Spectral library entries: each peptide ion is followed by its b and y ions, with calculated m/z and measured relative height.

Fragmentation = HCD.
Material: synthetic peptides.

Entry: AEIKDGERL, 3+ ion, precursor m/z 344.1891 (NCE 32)
132.102 2 y1
201.087 8 b2
288.203 10 y2
359.198 22 y6 2+
415.740 2 y7 2+
417.246 3 y3
474.267 69 y4
589.294 100 y5
717.389 43 y6

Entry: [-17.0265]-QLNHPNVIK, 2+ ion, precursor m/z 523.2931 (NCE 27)
147.113 71 y1
225.123 3 b2
260.197 28 y2
339.166 5 b3
344.164 3 b6 2+
354.214 21 y6 2+
359.265 4 y3
393.698 7 b7 2+
411.235 15 y7 2+
450.240 1 b8 2+
473.308 4 y4
476.225 61 b4
570.361 100 y5
687.321 12 b6
707.420 5 y6
786.389 51 b7
899.473 42 b8

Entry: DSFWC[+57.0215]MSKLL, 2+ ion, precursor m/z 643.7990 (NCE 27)
132.102 64 y1
203.066 21 b2
245.186 89 y2
350.135 31 b3
373.281 28 y3
460.313 28 y4
469.235 32 y7 2+
521.710 32 b8 2+
536.214 32 b4
542.770 22 y8 2+
591.353 30 y5
696.245 26 b5
751.384 100 y6
827.285 28 b6
914.317 36 b7
937.463 70 y7
1042.412 35 b8
1084.532 13 y8
1155.496 44 b9

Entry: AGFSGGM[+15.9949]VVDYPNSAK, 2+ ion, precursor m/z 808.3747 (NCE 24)
147.113 9 y1
218.150 7 y2
276.134 16 b3
305.182 8 y3
363.166 18 b4
419.225 5 y4
420.188 10 b5
477.209 6 b6
516.278 100 y5
570.274 2 y10 2+
598.784 2 y11 2+
624.245 15 b7
627.295 4 y12 2+
670.811 38 y13 2+
679.341 59 y6
723.313 29 b8
744.345 28 y14 2+
772.856 8 y15 2+
794.368 86 y7
822.381 26 b9
893.436 69 y8
937.408 21 b10
992.505 36 y9
1100.472 17 b11
1139.540 11 y10
1196.562 18 y11
1253.583 34 y12
1311.567 2 b13
1340.615 14 y13
1398.599 2 b14
1469.637 2 b15

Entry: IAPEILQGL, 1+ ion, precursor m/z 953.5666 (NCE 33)
132.102 7 y1
317.182 25 y3
411.224 92 b4
430.266 24 y4
524.308 100 b5
543.350 10 y5
637.392 37 b6
765.451 15 b7
769.445 90 y7
822.472 7 b8
840.483 8 y8

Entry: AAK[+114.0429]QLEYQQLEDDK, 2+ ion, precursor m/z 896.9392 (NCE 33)
143.081 4 b2
147.113 33 y1
262.140 33 y2
377.167 29 y3
385.219 100 b3
506.209 39 y4
513.278 17 b4
584.262 7 y9 2+
619.293 51 y5
626.362 10 b5
747.352 33 y6
755.405 9 b6
825.902 10 y12 2+
875.411 28 y7
918.468 7 b7
1038.474 68 y8
1167.516 64 y9
1174.585 7 b9
1280.600 70 y10
1408.659 28 y11

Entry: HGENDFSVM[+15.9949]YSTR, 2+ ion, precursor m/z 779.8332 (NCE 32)
175.119 17 y1
195.088 100 b2
276.167 6 y2
324.130 26 b3
363.199 9 y3
438.173 17 b4
526.262 13 y4
553.200 38 b5
673.297 8 y5
700.269 10 b6
772.366 8 y6
787.301 8 b7
859.398 17 y7
886.369 6 b8
1006.466 16 y8
1033.404 3 b9
1121.493 7 y9
1235.536 11 y10
1364.579 11 y11
1421.600 21 y12

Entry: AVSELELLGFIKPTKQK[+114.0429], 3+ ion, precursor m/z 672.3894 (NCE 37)
171.113 39 b2
258.145 21 b3
261.156 31 y1
358.208 7 y5 2+
387.187 5 b4
389.214 7 y2
422.256 6 y6 2+
500.271 4 b5
517.309 16 y3
580.843 14 y9 2+
618.357 11 y4
629.314 6 b6
637.385 8 y10 2+
693.927 11 y11 2+
715.410 100 y5
758.448 7 y12 2+
814.990 12 y13 2+
843.505 40 y6
923.028 14 y15 2+
956.589 16 y7
1059.572 32 b10
1103.657 9 y8
1160.679 45 y9
1273.763 21 y10
1386.847 6 y11

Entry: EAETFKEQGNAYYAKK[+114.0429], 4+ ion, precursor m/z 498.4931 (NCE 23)
201.087 5 b2
230.648 3 y3 2+
312.179 14 y4 2+
389.251 12 y2
393.711 13 y5 2+
429.229 9 y6 2+
460.288 54 y3
471.909 14 y11 3+
486.251 4 y7 2+
514.762 10 y8 2+
520.932 22 y12 3+
554.614 30 y13 3+
567.757 16 b10 2+
603.275 26 b11 2+
621.307 3 y15 3+
623.351 100 y4
707.360 7 y11 2+
780.894 3 y12 2+
786.414 23 y5
857.452 4 y6

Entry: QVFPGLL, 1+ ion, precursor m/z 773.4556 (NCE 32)
228.134 31 b2
245.186 12 y2
302.207 4 y3
375.203 16 b3
399.260 100 y4
529.277 2 b5
546.329 35 y5
642.361 4 b6

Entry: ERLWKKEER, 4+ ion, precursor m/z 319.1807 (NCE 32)
175.119 100 y1
286.151 56 b2
304.162 41 y2
345.201 10 y5 2+
433.204 57 y3
561.299 81 y4
689.394 14 y5

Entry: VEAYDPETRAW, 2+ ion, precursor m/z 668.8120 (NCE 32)
205.097 1 y1
229.118 44 b2
300.155 19 b3
380.193 8 y6 2+
432.235 2 y3
437.706 1 y7 2+
533.283 12 y4
578.246 2 b5
662.326 3 y5
759.378 100 y6
874.405 18 y7
1037.469 12 y8
1108.506 22 y9
1237.548 3 y10

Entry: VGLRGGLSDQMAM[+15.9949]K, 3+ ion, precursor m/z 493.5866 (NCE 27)
147.113 12 y1
157.097 9 b2
248.617 2 y4 2+
294.148 16 y2
312.646 4 y5 2+
327.208 5 b7 2+
365.185 40 y3
370.159 5 y6 2+
370.724 7 b8 2+
413.675 8 y7 2+
426.282 3 b4
428.238 24 b9 2+
492.267 17 b10 2+
496.226 51 y4
540.325 12 b6
557.787 3 b11 2+
593.306 2 b12 2+
605.289 4 y11 2+
624.284 22 y5
653.409 50 b7
661.831 20 y12 2+
690.342 100 y13 2+
739.311 19 y6
740.441 16 b8
826.343 15 y7
855.468 20 b9
983.527 10 b10